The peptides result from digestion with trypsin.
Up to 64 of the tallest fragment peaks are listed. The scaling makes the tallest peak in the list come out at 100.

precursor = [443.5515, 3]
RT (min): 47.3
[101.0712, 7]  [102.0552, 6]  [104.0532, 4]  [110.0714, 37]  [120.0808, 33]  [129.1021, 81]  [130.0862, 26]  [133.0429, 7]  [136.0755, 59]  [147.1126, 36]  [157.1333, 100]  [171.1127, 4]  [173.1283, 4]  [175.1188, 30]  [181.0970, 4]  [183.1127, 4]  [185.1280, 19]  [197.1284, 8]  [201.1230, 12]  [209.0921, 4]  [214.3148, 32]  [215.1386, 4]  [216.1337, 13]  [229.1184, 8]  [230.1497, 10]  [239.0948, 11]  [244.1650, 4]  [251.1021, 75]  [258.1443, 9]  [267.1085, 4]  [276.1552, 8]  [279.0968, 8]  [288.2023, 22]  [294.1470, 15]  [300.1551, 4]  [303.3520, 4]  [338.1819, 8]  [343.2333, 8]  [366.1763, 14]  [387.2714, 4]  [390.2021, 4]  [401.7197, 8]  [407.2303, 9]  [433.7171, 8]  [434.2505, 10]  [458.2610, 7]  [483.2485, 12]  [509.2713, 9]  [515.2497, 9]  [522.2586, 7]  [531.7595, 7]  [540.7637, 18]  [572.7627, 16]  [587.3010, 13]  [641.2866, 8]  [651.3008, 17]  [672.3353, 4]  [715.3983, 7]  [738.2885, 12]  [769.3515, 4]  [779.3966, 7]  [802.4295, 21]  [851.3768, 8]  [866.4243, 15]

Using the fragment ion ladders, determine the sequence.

The precursor at m/z 443.5515 with charge 3+ has a neutral mass of 1327.633 Da.

Stepping through the y ions from the C-terminus, beginning from water plus a proton (19.018):
y1 147.1126: +128.0948 = K
y2 294.1470: +147.0344 = M(+15.99)
y3 407.2303: +113.0833 = L/I
y4 522.2586: +115.0283 = D
y5 651.3008: +129.0422 = E
y6 779.3966: +128.0958 = K
y7 866.4243: +87.0277 = S
Last y ion to MH+: 462.22 = a gap, not read here

b ions read from the N-terminal end; the starting point is a proton (1.007):
b2 185.1280: +184.1207 = possibly A + L/I
b3 300.1551: +115.0271 = D

From b 300.1551, y 866.4243 and the neutral mass: 163.07 = Y

Sequence with mass gaps: {184.1207}DYSKEDLM(ox)K. L = Leu or Ile.

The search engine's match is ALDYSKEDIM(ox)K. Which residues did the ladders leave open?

AL weighs 184.121, for the gap of 184.1207.
Calculated mass 1327.633 Da; observed 1327.633 Da.

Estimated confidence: confident, 99%
Fragment ions: 102.0552 -> immonium E; 104.0532 -> immonium M; 129.1021 -> y1-H2O; 130.0862 -> y1-NH3; 136.0755 -> immonium Y; 147.1126 -> y1; 157.1333 -> a2; 185.1280 -> b2; 230.1497 -> y2-CH4SO; 294.1470 -> y2; 300.1551 -> b3; 343.2333 -> y3-CH4SO; 390.2021 -> y6²⁺; 401.7197 -> y7-CH4SO²⁺; 407.2303 -> y3; 433.7171 -> y7²⁺; 458.2610 -> y4-CH4SO; 483.2485 -> y8-CH4SO²⁺; 515.2497 -> y8²⁺; 522.2586 -> y4; 540.7637 -> y9-CH4SO²⁺; 572.7627 -> y9²⁺; 587.3010 -> y5-CH4SO; 651.3008 -> y5; 715.3983 -> y6-CH4SO; 779.3966 -> y6; 802.4295 -> y7-CH4SO; 866.4243 -> y7